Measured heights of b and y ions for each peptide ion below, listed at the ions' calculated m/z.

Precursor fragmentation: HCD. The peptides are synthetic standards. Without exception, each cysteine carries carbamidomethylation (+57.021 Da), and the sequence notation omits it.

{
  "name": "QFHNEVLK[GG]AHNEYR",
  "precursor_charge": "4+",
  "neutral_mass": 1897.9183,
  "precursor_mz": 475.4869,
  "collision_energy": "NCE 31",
  "ms2": [[175.119, 12, "y1"], [328.643, 6, "b5²⁺"], [338.182, 10, "y2"], [359.667, 13, "y5²⁺"], [395.186, 29, "y6²⁺"], [413.193, 5, "b3"], [467.225, 16, "y3"], [516.255, 70, "y7²⁺"], [521.255, 3, "b12³⁺"], [541.938, 14, "y12³⁺"], [572.797, 100, "y8²⁺"], [581.268, 33, "y4"], [590.961, 5, "y13³⁺"], [591.307, 7, "b9²⁺"], [622.331, 20, "y9²⁺"], [656.279, 5, "b5"], [686.852, 6, "y10²⁺"], [718.327, 32, "y5"], [743.873, 10, "y11²⁺"], [789.364, 43, "y6"], [1031.502, 4, "y7"], [1144.586, 2, "y8"]]
}

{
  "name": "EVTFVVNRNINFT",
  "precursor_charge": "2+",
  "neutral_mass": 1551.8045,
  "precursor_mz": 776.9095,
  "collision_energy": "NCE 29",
  "ms2": [[120.066, 6, "y1"], [229.118, 46, "b2"], [267.134, 41, "y2"], [330.166, 34, "b3"], [381.177, 8, "y3"], [473.261, 2, "b8²⁺"], [477.234, 31, "b4"], [489.262, 1, "y8²⁺"], [530.283, 17, "b9²⁺"], [576.303, 16, "b5"], [586.825, 6, "b10²⁺"], [612.330, 11, "y10²⁺"], [643.846, 4, "b11²⁺"], [675.371, 4, "b6"], [712.388, 4, "y12²⁺"], [717.380, 8, "b12²⁺"], [764.405, 11, "y6"], [878.448, 51, "y7"], [945.515, 10, "b8"], [977.516, 100, "y8"], [1059.558, 40, "b9"], [1076.585, 56, "y9"], [1172.642, 37, "b10"], [1223.653, 32, "y10"], [1286.685, 38, "b11"], [1324.701, 32, "y11"]]
}

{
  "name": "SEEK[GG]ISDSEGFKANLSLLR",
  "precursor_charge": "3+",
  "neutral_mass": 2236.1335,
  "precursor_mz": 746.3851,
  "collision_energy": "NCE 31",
  "ms2": [[175.119, 8, "y1"], [217.082, 23, "b2"], [288.203, 2, "y2"], [346.124, 5, "b3"], [401.287, 2, "y3"], [457.793, 8, "y8²⁺"], [488.319, 8, "y4"], [531.327, 1, "y9²⁺"], [559.838, 11, "y10²⁺"], [588.262, 11, "b4"], [601.403, 4, "y5"], [624.359, 3, "y11²⁺"], [667.875, 21, "y12²⁺"], [701.346, 9, "b5"], [715.446, 11, "y6"], [725.388, 15, "y13²⁺"], [768.904, 100, "y14²⁺"], [786.483, 25, "y7"], [825.446, 80, "y15²⁺"], [903.405, 2, "b7"], [914.578, 10, "y8"], [946.515, 22, "y16²⁺"], [1011.037, 18, "y17²⁺"], [1118.668, 6, "y10"], [1247.711, 2, "y11"], [1334.743, 2, "y12"], [1536.802, 2, "y14"]]
}

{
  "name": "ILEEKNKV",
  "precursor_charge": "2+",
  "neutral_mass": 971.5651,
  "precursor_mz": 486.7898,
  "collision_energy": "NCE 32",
  "ms2": [[118.086, 5, "y1"], [227.175, 41, "b2"], [246.181, 9, "y2"], [356.218, 5, "b3"], [360.224, 19, "y3"], [373.706, 6, "y6²⁺"], [428.250, 2, "b7²⁺"], [430.248, 45, "y7²⁺"], [485.261, 3, "b4"], [488.319, 22, "y4"], [617.362, 30, "y5"], [727.398, 3, "b6"], [746.404, 100, "y6"], [859.488, 51, "y7"]]
}

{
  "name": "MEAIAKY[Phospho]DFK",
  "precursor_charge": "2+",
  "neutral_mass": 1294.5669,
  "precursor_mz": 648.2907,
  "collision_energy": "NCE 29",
  "ms2": [[147.113, 22, "y1"], [261.090, 64, "b2"], [294.181, 96, "y2"], [332.127, 99, "b3"], [409.208, 4, "y3"], [426.189, 7, "y6²⁺"], [445.212, 13, "b4"], [482.731, 11, "y7²⁺"], [501.704, 2, "b8²⁺"], [516.249, 5, "b5"], [518.249, 56, "y8²⁺"], [582.770, 19, "y9²⁺"], [652.238, 23, "y4"], [780.333, 31, "y5"], [851.370, 100, "y6"], [887.373, 3, "b7"], [964.454, 34, "y7"], [1002.400, 65, "b8"], [1035.491, 51, "y8"], [1149.469, 7, "b9"], [1164.534, 10, "y9"]]
}

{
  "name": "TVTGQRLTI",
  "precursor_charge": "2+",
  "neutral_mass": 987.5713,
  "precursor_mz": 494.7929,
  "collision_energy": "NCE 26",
  "ms2": [[132.102, 4, "y1"], [201.123, 45, "b2"], [233.150, 5, "y2"], [302.171, 5, "b3"], [378.722, 1, "b7²⁺"], [394.735, 14, "y7²⁺"], [429.246, 3, "b8²⁺"], [444.269, 2, "y8²⁺"], [502.335, 3, "y4"], [630.393, 4, "y5"], [643.352, 1, "b6"], [687.415, 17, "y6"], [756.436, 4, "b7"], [788.462, 100, "y7"], [857.484, 3, "b8"]]
}

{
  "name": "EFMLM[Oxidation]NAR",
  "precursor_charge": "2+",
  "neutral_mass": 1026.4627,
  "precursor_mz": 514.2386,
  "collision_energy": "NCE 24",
  "ms2": [[175.119, 9, "y1"], [246.156, 8, "y2"], [277.118, 31, "b2"], [310.663, 25, "y5²⁺"], [360.199, 42, "y3"], [376.183, 52, "y6²⁺"], [408.159, 8, "b3"], [449.717, 8, "y7²⁺"], [507.234, 100, "y4"], [620.318, 83, "y5"], [751.359, 71, "y6"], [898.427, 2, "y7"]]
}

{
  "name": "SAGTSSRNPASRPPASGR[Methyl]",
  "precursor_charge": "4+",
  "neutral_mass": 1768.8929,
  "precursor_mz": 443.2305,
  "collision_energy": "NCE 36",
  "ms2": [[159.076, 16, "b2"], [189.135, 4, "y1"], [216.098, 2, "b3"], [251.143, 2, "y5²⁺"], [299.669, 8, "y6²⁺"], [333.188, 1, "y3"], [337.189, 2, "y10³⁺"], [377.720, 1, "y7²⁺"], [404.225, 2, "y4"], [421.236, 4, "y8²⁺"], [427.237, 2, "y12³⁺"], [456.248, 5, "y13³⁺"], [456.754, 4, "y9²⁺"], [485.259, 15, "y14³⁺"], [501.278, 10, "y5"], [505.281, 18, "y10²⁺"], [518.941, 11, "y15³⁺"], [537.948, 100, "y16³⁺"], [561.628, 17, "y17³⁺"], [562.302, 15, "y11²⁺"], [598.331, 26, "y6"], [683.845, 1, "b14²⁺"], [719.363, 5, "b15²⁺"], [858.406, 1, "b9"]]
}

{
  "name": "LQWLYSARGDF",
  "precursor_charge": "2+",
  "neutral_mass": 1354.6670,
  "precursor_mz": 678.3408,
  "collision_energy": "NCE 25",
  "ms2": [[166.086, 10, "y1"], [242.150, 61, "b2"], [281.113, 2, "y2"], [428.229, 27, "b3"], [494.236, 3, "y4"], [509.777, 1, "b8²⁺"], [538.288, 3, "b9²⁺"], [541.313, 10, "b4"], [557.769, 9, "y9²⁺"], [565.273, 7, "y5"], [595.801, 4, "b10²⁺"], [621.799, 4, "y10²⁺"], [652.305, 27, "y6"], [704.377, 3, "b5"], [815.368, 58, "y7"], [928.452, 36, "y8"], [1018.547, 1, "b8"], [1075.568, 5, "b9"], [1114.532, 100, "y9"], [1190.595, 3, "b10"], [1242.590, 2, "y10"]]
}

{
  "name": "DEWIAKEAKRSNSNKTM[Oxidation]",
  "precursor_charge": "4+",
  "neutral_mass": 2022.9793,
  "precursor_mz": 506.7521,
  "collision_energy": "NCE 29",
  "ms2": [[166.053, 3, "y1"], [245.077, 18, "b2"], [267.101, 2, "y2"], [384.865, 7, "y10³⁺"], [431.156, 5, "b3"], [470.577, 4, "y12³⁺"], [494.256, 22, "y13³⁺"], [531.951, 40, "y14³⁺"], [541.275, 2, "y9²⁺"], [576.793, 5, "y10²⁺"], [593.977, 100, "y15³⁺"], [620.318, 1, "b16³⁺"], [636.991, 5, "y16³⁺"], [641.314, 6, "y11²⁺"], [705.362, 3, "y12²⁺"], [740.880, 8, "y13²⁺"]]
}

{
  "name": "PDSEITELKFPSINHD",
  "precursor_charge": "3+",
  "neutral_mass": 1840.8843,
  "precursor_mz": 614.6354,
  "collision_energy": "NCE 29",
  "ms2": [[213.087, 36, "b2"], [271.104, 23, "y2"], [300.119, 10, "b3"], [341.661, 31, "y6²⁺"], [385.147, 23, "y3"], [415.196, 11, "y7²⁺"], [429.162, 21, "b4"], [535.785, 8, "y9²⁺"], [542.246, 20, "b5"], [585.263, 17, "y5"], [643.293, 9, "b6"], [650.830, 13, "y11²⁺"], [682.315, 100, "y6"], [707.372, 9, "y12²⁺"], [772.336, 23, "b7"], [815.410, 23, "y14²⁺"], [829.384, 62, "y7"], [872.923, 26, "y15²⁺"], [885.420, 19, "b8"], [957.479, 24, "y8"]]
}

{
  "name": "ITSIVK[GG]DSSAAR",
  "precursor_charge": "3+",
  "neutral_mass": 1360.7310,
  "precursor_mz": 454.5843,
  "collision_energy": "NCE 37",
  "ms2": [[175.119, 19, "y1"], [215.139, 14, "b2"], [246.156, 7, "y2"], [302.171, 9, "b3"], [317.193, 10, "y3"], [404.225, 23, "y4"], [424.715, 13, "y7²⁺"], [474.249, 11, "y8²⁺"], [491.257, 71, "y5"], [606.284, 100, "y6"], [848.422, 63, "y7"], [947.490, 48, "y8"], [1060.575, 4, "y9"]]
}